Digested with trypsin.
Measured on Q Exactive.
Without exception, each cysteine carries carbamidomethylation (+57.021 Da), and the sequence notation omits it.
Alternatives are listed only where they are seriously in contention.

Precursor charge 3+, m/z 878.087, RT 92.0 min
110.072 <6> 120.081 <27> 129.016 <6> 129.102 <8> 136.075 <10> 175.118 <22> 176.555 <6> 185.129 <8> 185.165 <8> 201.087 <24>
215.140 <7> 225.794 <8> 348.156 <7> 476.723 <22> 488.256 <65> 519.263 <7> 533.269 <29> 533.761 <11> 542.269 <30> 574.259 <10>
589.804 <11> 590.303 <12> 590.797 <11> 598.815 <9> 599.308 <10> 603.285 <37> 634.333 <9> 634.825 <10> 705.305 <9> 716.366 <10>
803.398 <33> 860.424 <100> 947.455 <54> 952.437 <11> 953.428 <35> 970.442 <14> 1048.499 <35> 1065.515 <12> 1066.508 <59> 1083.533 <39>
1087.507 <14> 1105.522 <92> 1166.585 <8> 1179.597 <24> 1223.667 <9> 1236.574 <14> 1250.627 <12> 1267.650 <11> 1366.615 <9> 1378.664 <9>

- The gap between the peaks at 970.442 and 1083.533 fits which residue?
  The spacing comes out at 113.091. That corresponds to leucine or isoleucine (L/I), residue mass 113.084.

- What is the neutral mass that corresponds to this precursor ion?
  A neutral mass of 2631.239 Da follows from (m/z − 1.00728) × 3.

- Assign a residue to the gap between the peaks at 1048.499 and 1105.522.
  Gap of 57.023 observed, consistent with residue mass 57.021 for glycine (G).

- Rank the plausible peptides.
  QPEHVMTFLLAEMGTSGSLDGQQR
Probability correct: 99%
Alternative assignments: none

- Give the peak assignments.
  y1 at 175.118; y4 at 488.256; y5 at 603.285; y6 at 716.366; y7 at 803.398; y8 at 860.424; y9 at 947.455; y10 at 1048.499; y11 at 1105.522; y12 at 1236.574; b8 at 970.442; b9 at 1083.533; b9 2+ at 542.269; b10 2+ at 598.815; b11 at 1267.650; b11 2+ at 634.333; y11-H2O at 1087.507; b5-NH3 at 574.259; b6-NH3 at 705.305; b8-H2O at 952.437; b8-NH3 at 953.428; b8-H2O 2+ at 476.723; b9-H2O at 1065.515; b9-NH3 at 1066.508; b9-H2O 2+ at 533.269; b9-NH3 2+ at 533.761; b10-NH3 at 1179.597; b10-H2O 2+ at 589.804; b10-NH3 2+ at 590.303; b11-NH3 at 1250.627; b12-H2O at 1378.664; internal LA at 185.129; internal AE at 201.087; imm. H at 110.072; imm. F at 120.081

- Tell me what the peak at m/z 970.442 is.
  The ion at m/z 970.442 is b8, corresponding to the first 8 residues (QPEHVMTF), charge 1+.

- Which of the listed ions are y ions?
  y1, y4, y5, y6, y7, y8, y9, y10, y11 and y12.

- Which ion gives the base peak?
  m/z: 860.424 | Ion: y8 | Description: the last 8 residues (GSLDGQQR), charge 1+

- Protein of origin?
  Eukaryotic translation initiation factor 2 subunit beta (A0A3Q7H226), residues 210 to 233.